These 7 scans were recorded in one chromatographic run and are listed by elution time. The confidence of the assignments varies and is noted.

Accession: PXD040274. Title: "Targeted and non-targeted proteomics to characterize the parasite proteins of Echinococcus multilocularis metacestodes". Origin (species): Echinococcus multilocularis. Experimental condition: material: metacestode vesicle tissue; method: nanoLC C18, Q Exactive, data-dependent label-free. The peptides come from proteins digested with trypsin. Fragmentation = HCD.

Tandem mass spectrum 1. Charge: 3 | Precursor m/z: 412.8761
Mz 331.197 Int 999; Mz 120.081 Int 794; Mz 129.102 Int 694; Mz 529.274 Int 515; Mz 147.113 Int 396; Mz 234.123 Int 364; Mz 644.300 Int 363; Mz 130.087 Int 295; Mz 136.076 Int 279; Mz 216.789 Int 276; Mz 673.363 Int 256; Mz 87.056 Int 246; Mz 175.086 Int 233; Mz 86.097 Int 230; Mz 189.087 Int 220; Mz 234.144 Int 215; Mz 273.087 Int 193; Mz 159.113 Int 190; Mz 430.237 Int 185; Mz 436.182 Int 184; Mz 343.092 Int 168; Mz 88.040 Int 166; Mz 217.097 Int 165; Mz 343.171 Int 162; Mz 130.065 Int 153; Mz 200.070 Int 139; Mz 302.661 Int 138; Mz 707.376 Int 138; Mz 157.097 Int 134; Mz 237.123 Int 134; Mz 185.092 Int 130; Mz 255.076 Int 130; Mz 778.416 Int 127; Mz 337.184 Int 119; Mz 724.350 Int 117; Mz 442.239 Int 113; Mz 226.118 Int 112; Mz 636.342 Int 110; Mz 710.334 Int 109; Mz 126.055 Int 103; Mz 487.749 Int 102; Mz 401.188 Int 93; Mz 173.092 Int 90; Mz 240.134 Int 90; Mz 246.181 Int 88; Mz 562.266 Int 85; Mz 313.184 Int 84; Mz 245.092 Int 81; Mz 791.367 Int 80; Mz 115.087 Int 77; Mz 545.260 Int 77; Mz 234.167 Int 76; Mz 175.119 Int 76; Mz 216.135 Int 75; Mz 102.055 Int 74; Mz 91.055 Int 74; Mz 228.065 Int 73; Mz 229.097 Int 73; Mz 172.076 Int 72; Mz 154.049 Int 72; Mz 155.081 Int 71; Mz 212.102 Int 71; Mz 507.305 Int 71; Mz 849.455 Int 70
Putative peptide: NFDSVARDPSK as its M+1 isotope
Confidence in the match: 90%
Mods: none
Fragment matches: a1 (87.056) | imm D (88.040) | imm F (120.081) | y1-H2O (129.102) | y1-NH3 (130.087) | y1 (147.113) | y3-H2O++ (157.097) | y2-H2O (216.135) | a2 (234.123) | y2 (234.144) | b2-NH3 (245.092) | y3-H2O (313.184) | y3 (331.197) | y6++ (337.184) | internal ARD (343.171) | y8++ (430.237) | internal VARD (442.239) | y9++ (487.749) | y6 (673.363)

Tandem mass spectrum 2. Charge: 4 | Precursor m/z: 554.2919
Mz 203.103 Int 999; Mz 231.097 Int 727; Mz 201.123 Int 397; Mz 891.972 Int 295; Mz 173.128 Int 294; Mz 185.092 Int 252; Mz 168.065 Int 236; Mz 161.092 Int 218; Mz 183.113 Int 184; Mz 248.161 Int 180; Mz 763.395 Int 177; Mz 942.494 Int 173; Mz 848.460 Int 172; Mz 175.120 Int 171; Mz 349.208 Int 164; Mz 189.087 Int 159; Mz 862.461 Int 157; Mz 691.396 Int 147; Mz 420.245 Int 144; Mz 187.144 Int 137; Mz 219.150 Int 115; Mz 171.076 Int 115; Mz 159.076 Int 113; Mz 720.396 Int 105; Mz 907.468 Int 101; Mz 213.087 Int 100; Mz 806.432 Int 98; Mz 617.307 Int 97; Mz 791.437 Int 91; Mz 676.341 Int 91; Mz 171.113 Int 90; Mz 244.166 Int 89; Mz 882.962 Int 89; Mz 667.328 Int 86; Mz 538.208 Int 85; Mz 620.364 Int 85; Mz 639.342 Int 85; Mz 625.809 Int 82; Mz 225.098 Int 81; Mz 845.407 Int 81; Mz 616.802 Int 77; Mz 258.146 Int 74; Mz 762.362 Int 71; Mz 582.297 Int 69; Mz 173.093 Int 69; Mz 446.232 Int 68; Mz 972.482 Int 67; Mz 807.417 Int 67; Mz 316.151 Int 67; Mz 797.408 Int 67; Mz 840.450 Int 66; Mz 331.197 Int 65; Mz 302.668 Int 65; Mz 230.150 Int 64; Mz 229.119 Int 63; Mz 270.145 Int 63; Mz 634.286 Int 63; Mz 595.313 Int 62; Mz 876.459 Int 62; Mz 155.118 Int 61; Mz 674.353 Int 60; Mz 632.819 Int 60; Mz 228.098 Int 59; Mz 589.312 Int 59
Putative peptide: unidentified

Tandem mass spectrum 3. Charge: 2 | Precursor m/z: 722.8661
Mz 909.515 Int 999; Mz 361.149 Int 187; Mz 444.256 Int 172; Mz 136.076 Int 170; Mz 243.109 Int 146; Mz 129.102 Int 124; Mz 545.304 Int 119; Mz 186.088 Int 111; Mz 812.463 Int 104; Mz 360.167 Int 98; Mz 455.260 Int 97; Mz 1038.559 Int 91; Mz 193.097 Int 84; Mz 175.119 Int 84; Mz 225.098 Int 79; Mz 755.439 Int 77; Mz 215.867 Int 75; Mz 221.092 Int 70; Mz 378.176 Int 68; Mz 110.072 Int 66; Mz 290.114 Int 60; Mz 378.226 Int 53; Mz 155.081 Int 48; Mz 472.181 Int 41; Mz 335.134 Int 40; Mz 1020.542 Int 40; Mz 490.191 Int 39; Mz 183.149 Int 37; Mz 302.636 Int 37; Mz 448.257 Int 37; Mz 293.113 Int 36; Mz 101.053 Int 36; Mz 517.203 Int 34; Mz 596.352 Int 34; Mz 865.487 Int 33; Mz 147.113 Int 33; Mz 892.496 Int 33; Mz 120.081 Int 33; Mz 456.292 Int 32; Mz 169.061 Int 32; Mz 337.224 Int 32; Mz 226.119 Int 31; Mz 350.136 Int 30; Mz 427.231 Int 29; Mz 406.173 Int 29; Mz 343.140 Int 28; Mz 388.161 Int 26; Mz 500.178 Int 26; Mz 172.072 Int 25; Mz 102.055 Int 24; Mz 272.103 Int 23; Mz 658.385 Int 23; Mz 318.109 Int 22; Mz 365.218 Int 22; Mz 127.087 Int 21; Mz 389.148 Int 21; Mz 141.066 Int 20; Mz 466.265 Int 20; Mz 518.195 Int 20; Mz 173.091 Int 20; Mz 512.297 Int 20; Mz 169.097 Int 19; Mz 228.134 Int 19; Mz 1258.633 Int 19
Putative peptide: ANGYEPGPITPATR as its M+1 isotope
Confidence in the match: 99%
Mods: none
Fragment matches: imm E (102.055) | internal PG-CO (127.087) | imm Y (136.076) | internal PG (155.081) | b2-NH3 (169.061) | internal PA (169.097) | internal NG (172.072) | internal AT (173.091) | y1 (175.119) | b2 (186.088) | internal GY-CO (193.097) | internal GY (221.092) | b3-H2O (225.098) | b3 (243.109) | internal YE (293.113) | internal NGY (335.134) | internal GYE (350.136) | internal PGPI (365.218) | a4 (378.176) | y7++ (378.226) | b4-H2O (388.161) | b4-NH3 (389.148) | b4 (406.173) | y4-NH3 (427.231) | y4 (444.256) | y9++ (455.260) | internal PGPIT (466.265) | b5-H2O (517.203) | y5 (545.304) | y6 (658.385) | y7 (755.439) | y8 (812.463) | y9-NH3 (892.496) | y9 (909.515) | y10-H2O (1020.542) | y10 (1038.559) | y12 (1258.633)

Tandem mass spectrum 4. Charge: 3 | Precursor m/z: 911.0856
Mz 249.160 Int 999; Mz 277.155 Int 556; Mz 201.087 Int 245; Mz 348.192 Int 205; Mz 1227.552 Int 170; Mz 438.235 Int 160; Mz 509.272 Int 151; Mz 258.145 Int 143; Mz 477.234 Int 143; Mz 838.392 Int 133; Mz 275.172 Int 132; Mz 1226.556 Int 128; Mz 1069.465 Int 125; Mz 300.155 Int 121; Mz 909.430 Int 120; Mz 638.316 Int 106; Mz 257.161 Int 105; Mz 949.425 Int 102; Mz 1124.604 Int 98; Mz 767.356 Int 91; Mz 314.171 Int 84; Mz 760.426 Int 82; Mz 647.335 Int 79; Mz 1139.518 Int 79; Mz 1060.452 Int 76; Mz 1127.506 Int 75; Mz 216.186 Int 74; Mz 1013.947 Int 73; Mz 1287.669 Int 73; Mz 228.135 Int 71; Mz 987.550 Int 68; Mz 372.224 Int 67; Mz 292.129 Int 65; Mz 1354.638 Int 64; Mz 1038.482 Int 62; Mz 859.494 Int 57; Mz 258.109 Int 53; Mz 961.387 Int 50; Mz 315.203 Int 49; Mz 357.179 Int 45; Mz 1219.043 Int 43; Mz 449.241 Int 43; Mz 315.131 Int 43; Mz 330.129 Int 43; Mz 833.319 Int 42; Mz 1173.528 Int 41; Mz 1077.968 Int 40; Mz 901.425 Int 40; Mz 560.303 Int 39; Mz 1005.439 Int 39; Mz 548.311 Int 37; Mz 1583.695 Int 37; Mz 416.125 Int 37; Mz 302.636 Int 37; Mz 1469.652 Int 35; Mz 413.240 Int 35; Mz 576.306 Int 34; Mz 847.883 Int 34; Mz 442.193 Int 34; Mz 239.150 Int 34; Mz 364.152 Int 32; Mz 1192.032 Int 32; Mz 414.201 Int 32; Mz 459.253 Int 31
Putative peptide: YLAEVQEGEQNDKSTEAAEEAYQK as its M+1 isotope
Confidence in the match: 99%
Mods: none
Fragment matches: internal AE (201.087) | internal VQ (228.135) | a2 (249.160) | y2-H2O (257.161) | internal QE (258.109) | y2-NH3 (258.145) | y2 (275.172) | b2 (277.155) | internal YQ (292.129) | internal AEV (300.155) | internal LAE (314.171) | internal QEG (315.131) | internal AEE (330.129) | b3 (348.192) | internal EVQ (357.179) | internal EAY (364.152) | internal LAEV (413.240) | internal VQEG (414.201) | y3 (438.235) | a4 (449.241) | b4 (477.234) | y4 (509.272) | a5 (548.311) | b5 (576.306) | y5 (638.316) | y6 (767.356) | y7 (838.392) | y15-NH3++ (847.883) | y8 (909.430) | y17++ (949.425) | y18-NH3++ (1005.439) | y18++ (1013.947) | y9 (1038.482) | y19-NH3++ (1069.465) | y19++ (1077.968) | y20++ (1127.506) | y10 (1139.518) | y21++ (1192.032) | y22-NH3++ (1219.043) | y11 (1226.556) | y22++ (1227.552) | y12 (1354.638)

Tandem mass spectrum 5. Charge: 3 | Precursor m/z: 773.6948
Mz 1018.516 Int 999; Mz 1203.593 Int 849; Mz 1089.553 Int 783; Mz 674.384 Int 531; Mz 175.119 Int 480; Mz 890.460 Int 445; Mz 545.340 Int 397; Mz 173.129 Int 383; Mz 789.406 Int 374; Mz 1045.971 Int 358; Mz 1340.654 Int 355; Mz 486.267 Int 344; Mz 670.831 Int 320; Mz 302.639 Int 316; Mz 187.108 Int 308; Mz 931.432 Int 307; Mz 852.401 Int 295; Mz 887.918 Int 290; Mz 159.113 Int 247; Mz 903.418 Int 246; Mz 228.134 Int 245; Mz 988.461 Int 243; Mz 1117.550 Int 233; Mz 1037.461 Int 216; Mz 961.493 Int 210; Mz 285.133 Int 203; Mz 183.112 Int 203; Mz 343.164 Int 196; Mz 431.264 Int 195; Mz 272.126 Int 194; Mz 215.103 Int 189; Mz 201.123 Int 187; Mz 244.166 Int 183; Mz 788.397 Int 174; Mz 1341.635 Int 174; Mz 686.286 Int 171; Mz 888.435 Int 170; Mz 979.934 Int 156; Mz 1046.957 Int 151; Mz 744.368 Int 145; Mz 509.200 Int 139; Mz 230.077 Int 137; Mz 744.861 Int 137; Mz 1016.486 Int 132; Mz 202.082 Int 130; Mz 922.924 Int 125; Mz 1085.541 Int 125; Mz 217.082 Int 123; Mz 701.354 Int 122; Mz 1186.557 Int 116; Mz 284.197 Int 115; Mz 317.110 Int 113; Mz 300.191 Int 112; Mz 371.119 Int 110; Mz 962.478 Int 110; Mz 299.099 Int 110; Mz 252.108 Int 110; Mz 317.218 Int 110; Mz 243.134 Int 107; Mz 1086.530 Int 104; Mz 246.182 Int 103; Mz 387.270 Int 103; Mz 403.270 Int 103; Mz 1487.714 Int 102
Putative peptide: AGVN[Deamidated]NSASEFHNAGATDESALVR as its M+1 isotope
Confidence in the match: 85%
Mods: deamidation on N4
Fragment matches: y1 (175.119) | internal VN[Deamidated]-CO (187.108) | internal NS (202.082) | internal VN[Deamidated] (215.103) | internal SE (217.082) | b3 (228.134) | internal N[Deamidated]N (230.077) | internal HN (252.108) | internal GVN[Deamidated] (272.126) | internal ALV (284.197) | internal FH (285.133) | internal N[Deamidated]NS-H2O (299.099) | internal N[Deamidated]NS (317.110) | b4 (343.164) | y3 (387.270) | y5 (545.340) | y13++ (670.831) | y6 (674.384) | y14++ (744.368) | y7 (789.406) | y16++ (852.401) | y17++ (887.918) | y8 (890.460) | y18-NH3++ (922.924) | y18++ (931.432) | y9 (961.493) | y19-NH3++ (979.934) | y19++ (988.461) | y10 (1018.516) | y20-NH3++ (1037.461) | y20++ (1045.971) | y11 (1089.553) | y12-NH3 (1186.557) | y12 (1203.593) | y13 (1340.654) | y14 (1487.714)

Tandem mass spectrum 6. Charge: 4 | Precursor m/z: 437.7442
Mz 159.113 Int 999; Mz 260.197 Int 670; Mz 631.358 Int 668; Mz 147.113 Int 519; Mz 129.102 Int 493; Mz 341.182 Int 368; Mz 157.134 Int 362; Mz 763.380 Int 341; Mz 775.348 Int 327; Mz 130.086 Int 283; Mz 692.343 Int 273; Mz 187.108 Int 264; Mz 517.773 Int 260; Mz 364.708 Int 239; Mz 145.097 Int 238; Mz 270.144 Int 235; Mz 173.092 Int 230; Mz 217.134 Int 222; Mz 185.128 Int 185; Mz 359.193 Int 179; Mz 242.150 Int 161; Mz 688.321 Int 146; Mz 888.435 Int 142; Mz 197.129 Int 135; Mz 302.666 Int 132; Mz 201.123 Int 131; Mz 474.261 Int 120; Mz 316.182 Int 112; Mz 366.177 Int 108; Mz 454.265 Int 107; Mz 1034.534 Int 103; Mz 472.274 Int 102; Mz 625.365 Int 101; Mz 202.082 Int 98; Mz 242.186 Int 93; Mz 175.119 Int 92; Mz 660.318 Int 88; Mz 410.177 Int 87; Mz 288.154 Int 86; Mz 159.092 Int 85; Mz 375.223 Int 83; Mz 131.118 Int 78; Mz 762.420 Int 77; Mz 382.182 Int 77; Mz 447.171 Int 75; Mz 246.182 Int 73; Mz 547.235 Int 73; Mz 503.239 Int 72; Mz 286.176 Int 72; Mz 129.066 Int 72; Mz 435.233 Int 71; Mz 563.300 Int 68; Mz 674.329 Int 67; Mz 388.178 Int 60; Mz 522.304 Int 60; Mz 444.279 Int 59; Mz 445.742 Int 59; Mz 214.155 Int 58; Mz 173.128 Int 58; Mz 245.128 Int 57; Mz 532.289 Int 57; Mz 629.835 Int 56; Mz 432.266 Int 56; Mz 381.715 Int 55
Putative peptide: SVTALQISGGAHHLDLK as its M+1 isotope
Confidence in the match: 99%
Mods: none
Fragment matches: internal GA (129.066) | y1-H2O (129.102) | y1-NH3 (130.086) | internal TA-CO (145.097) | y1 (147.113) | internal AL-CO (157.134) | a2 (159.113) | internal TA (173.092) | internal VT-CO (173.128) | internal AL (185.128) | b2 (187.108) | internal VT (201.123) | internal SGG (202.082) | internal LQ-CO (214.155) | internal LQ (242.150) | y2-H2O (242.186) | y2 (260.197) | b3-H2O (270.144) | internal TAL (286.176) | b3 (288.154) | b4-H2O (341.182) | b4 (359.193) | internal HLD (366.177) | y3 (375.223) | y6++ (381.715) | a5 (444.279) | y8++ (445.742) | b5-H2O (454.265) | b5 (472.274) | y9++ (474.261) | internal HHLD (503.239) | y10++ (517.773) | y5 (625.365) | y12-NH3++ (629.835) | y6 (762.420) | y10 (1034.534)

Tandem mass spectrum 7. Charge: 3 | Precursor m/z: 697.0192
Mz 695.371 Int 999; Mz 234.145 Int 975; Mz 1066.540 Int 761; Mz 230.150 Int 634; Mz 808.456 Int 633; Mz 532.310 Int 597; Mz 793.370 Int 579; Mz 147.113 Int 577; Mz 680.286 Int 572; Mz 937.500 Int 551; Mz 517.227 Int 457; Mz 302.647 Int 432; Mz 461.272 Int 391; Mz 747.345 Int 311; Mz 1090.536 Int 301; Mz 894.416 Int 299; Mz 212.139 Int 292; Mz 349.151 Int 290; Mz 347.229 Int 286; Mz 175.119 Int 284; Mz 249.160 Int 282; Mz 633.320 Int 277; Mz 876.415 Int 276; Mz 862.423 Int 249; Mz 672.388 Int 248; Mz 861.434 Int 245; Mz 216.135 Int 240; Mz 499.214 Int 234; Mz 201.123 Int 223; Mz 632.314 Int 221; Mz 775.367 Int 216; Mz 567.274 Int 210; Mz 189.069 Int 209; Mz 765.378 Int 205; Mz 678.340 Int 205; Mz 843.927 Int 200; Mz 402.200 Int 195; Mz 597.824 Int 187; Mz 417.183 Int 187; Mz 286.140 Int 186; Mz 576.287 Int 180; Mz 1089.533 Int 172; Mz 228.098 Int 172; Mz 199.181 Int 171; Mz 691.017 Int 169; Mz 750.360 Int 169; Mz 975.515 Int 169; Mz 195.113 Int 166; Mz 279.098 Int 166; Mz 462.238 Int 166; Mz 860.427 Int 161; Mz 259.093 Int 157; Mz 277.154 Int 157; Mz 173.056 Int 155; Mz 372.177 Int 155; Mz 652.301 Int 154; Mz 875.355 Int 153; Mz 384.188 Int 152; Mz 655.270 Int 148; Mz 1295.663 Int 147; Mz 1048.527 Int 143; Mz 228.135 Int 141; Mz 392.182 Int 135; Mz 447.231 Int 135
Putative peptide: DGTKDYITKEELYANLSK as its M+1 isotope
Confidence in the match: 99%
Mods: none
Fragment matches: y1 (147.113) | b2 (173.056) | internal LS (201.123) | internal TK-H2O (212.139) | y2-H2O (216.135) | internal NL (228.135) | internal TK (230.150) | y2 (234.145) | internal YI-CO (249.160) | internal EE (259.093) | internal YI (277.154) | internal DY (279.098) | y3 (347.229) | internal YAN (349.151) | internal EEL (372.177) | b4-H2O (384.188) | internal DYI (392.182) | b4 (402.200) | y4 (461.272) | internal LYAN (462.238) | b5-H2O (499.214) | b5 (517.227) | y5 (532.310) | b10-H2O++ (567.274) | b10++ (576.287) | y10++ (597.824) | y6-NH3 (678.340) | b6 (680.286) | parent-NH3+++ (691.017) | y6 (695.371) | a7 (765.378) | b7-H2O (775.367) | b7 (793.370) | y7 (808.456) | y14++ (843.927) | b15-H2O++ (862.423) | b8-H2O (876.415) | b8 (894.416) | y8 (937.500) | y9-H2O (1048.527) | y9 (1066.540) | y11 (1295.663)